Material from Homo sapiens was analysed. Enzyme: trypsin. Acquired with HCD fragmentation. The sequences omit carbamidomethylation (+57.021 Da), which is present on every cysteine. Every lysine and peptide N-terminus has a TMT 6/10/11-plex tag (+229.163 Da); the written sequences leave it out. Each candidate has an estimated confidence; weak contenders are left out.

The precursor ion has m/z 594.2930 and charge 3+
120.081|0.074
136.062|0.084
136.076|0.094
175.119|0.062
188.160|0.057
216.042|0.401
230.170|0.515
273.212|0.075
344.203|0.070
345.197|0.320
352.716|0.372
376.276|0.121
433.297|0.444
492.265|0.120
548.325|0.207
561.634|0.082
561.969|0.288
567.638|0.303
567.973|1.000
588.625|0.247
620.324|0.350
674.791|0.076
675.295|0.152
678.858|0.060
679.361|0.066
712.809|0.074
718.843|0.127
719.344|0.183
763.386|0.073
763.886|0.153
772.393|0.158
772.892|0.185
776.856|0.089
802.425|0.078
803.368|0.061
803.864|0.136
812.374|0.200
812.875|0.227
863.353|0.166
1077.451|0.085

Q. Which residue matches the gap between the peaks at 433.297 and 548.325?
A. gap=115.028; residue=aspartate (D); residue mass=115.027

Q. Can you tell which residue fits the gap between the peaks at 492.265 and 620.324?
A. The two peaks differ by 128.059; this matches glutamine (Q), residue mass 128.059.

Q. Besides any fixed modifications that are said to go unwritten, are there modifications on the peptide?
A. Yes; phosphorylation on Y4.

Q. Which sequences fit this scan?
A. DFQY(+79.97)VDRDGK (very strong, 99%)

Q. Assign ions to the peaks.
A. 120.08 Imm-F, 136.08 Imm-Y, 216.04 Imm-Y(ph), 230.17 whole tag, 344.20 y(4)-NH3(2+), 345.20 b(1), 352.72 y(4)(2+), 376.28 y(1), 433.30 y(2), 492.27 b(2), 548.33 y(3), 561.63 precursor-H3PO4(3+), 620.32 b(3), 674.79 b(8)(2+), 718.84 y(9)(2+), 719.34 y(9)(2+) 13C, 802.43 y(5)-NH3, 863.35 b(4), 1077.45 b(6)

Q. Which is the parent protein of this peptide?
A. Epsin-1 (EPN1, Q9Y6I3), residues 108 to 117.

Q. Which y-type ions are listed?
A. y1, y2, y3, y4 and y9.

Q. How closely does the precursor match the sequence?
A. Theoretical m/z = 594.2939, thus error = -1.5 ppm.